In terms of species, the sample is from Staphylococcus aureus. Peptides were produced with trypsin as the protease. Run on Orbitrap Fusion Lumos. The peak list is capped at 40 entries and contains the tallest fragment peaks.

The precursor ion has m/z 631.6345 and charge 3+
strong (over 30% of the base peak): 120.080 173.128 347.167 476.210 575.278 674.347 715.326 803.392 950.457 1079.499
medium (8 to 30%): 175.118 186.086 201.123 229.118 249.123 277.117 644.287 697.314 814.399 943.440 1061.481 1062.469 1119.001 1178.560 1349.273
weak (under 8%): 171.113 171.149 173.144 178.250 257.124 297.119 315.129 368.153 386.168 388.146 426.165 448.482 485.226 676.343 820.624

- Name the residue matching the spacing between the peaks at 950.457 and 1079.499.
  Peak-to-peak difference 129.042; matches glutamate (E), residue mass 129.043.

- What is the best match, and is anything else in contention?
  1. SLEEGQAVEFEVVEGDR | 99%

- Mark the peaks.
  imm F at 120.080 | internal AV at 171.113 | a2 at 173.128 | y1 at 175.118 | internal GQ at 186.086 | b2 at 201.123 | internal VE at 229.118 | internal EF-28 at 249.123 | internal GQA at 257.124 | internal EF at 277.117 | internal EGQ-18 at 297.119 | internal EGQ at 315.129 | y3 at 347.167 | internal EGQA at 386.168 | y4 at 476.210 | y5 at 575.278 | b6 at 644.287 | y6 at 674.347 | b7-18 at 697.314 | b7 at 715.326 | y7 at 803.392 | b8 at 814.399 | b9 at 943.440 | y8 at 950.457 | y9-18 at 1061.481 | y9-17 at 1062.469 | y9 at 1079.499 | y10 at 1178.560

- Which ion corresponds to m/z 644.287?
  The signal at m/z 644.287 corresponds to b6, namely the first 6 residues (SLEEGQ), charge 1+.

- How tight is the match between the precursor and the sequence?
  m/z calculated: 631.6339. Resulting error: +0.9 ppm.